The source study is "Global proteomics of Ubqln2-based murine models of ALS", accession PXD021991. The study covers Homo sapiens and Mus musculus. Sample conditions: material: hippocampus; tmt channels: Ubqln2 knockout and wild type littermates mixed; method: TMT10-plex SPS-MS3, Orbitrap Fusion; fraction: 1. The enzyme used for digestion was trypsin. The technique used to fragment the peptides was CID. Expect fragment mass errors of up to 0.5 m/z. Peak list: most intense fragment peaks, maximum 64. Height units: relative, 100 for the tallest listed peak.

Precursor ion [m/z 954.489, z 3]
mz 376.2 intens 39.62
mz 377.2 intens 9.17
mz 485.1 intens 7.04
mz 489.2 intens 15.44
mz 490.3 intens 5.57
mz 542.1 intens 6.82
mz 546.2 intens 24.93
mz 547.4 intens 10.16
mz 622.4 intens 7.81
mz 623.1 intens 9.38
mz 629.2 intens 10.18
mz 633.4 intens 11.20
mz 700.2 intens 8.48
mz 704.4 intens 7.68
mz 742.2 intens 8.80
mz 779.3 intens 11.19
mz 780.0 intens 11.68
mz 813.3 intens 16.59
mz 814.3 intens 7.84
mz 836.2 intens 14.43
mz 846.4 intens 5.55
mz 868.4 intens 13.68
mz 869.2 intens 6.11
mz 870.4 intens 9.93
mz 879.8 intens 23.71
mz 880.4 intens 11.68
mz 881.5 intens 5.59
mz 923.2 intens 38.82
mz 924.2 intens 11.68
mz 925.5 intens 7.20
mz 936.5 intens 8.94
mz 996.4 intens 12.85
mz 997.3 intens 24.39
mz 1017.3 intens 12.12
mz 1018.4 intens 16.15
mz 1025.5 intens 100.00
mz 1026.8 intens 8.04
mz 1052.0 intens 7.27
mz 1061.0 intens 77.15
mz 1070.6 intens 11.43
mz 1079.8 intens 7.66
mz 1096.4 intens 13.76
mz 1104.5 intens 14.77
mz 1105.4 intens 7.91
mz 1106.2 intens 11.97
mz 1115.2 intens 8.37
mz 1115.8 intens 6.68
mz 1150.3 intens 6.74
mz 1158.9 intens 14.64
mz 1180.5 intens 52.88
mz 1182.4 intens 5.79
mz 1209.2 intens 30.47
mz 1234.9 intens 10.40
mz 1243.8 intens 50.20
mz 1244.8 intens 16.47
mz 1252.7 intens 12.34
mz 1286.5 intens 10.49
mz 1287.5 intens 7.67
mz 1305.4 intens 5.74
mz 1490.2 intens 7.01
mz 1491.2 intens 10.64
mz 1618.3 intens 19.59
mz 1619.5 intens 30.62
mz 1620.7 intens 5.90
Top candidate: (+42.01)-ASASSGPAAAGFSSLDAGAPAGTAAAASGIK(+229.16)
Confidence: firm, 99%
Mods: acetylation on the N-terminus and a TMT 6/10/11-plex tag on K31
Formula: C119[13C]4H198N33[15N]O44
Calculated monoisotopic mass: 2860.4406 Da
Protein's organism: Mus musculus
Peaks accounted for: y1 (376.2) | y1 M+1 (377.2) | b6-18 (485.1) | y2 (489.2) | y2 M+1 (490.3) | y3 (546.2) | y3 M+1 (547.4) | y12^2+ (622.4) | y4 (633.4) | y5 (704.4) | b9 (742.2) | y16^2+ (779.3) | b10 (813.3) | b10 M+1 (814.3) | y17^2+ (836.2) | y7 (846.4) | b11 (870.4) | y18^2+ (879.8) | y19^2+ (923.2) | y20^2+ (996.4) | b12 (1017.3) | y9 (1018.4) | y21^2+ (1025.5) | y22^2+ (1061.0) | b26-18^2+ (1070.6) | b26^2+ (1079.8) | y23^2+ (1096.4) | b13 (1104.5) | b13 M+1 (1105.4) | b27^2+ (1115.2) | b28^2+ (1158.9) | y25^2+ (1180.5) | y12 or b30^2+ (1243.8) | b15-18 or y28-18^2+ (1286.5)